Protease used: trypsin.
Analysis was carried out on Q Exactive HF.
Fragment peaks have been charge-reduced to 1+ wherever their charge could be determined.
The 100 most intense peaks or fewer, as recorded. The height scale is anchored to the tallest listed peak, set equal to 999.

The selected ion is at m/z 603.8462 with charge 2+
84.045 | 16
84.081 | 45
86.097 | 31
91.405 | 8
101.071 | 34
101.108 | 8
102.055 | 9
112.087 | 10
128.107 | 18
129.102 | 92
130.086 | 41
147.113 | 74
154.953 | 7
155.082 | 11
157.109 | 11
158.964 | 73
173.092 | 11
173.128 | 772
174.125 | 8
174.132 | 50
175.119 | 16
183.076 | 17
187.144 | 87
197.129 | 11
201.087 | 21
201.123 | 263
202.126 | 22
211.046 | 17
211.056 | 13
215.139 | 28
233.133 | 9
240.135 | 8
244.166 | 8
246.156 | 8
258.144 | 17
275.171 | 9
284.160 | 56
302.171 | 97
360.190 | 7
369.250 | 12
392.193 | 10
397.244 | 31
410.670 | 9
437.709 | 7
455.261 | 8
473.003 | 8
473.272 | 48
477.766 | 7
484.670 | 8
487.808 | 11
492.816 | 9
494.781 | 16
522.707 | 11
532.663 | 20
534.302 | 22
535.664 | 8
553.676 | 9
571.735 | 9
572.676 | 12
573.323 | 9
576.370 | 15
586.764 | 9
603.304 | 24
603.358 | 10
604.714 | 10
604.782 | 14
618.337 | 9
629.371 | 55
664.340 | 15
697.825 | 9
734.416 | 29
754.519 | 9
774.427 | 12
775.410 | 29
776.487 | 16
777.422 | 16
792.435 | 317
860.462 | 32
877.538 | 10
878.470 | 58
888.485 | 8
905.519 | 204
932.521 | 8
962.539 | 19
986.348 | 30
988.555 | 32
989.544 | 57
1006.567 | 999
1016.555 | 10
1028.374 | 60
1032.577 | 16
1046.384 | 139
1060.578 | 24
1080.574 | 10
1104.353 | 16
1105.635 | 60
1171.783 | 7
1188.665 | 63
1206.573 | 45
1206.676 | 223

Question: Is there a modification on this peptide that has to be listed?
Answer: None to report.

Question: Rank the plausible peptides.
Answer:
  TVTIYRPTQK - confident

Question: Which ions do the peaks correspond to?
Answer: 84.045 (immonium Q-NH3) | 84.081 (immonium K-NH3) | 86.097 (immonium L/I) | 101.071 (immonium Q) | 101.108 (immonium K) | 112.087 (immonium R-NH3) | 129.102 (y1-H2O) | 130.086 (y1-NH3) | 147.113 (y1) | 173.128 (a2) | 174.132 (a2 13C) | 187.144 (TI-CO internal) | 197.129 (TI-H2O internal) | 201.123 (b2) | 202.126 (b2 13C) | 215.139 (TI internal) | 258.144 (y2-NH3) | 275.171 (y2) | 284.160 (b3-H2O) | 302.171 (b3) | 397.244 (b4-H2O) | 455.261 (y4-H2O) | 473.272 (y4) | 494.781 (y8-H2O 2+) | 534.302 (TIYR internal) | 629.371 (y5) | 734.416 (b6) | 774.427 (y6-H2O) | 775.410 (y6-NH3) | 792.435 (y6) | 888.485 (y7-NH3) | 905.519 (y7) | 932.521 (b8) | 988.555 (y8-H2O) | 989.544 (y8-NH3) | 1006.567 (y8) | 1032.577 (a9) | 1060.578 (b9) | 1105.635 (y9) | 1206.676 (precursor)

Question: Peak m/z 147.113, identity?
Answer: m/z 147.113 is assigned as y1, that is, the last residue (K), charge 1+.

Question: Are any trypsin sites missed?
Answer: None present.

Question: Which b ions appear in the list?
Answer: b2, b3, b6, b8 and b9.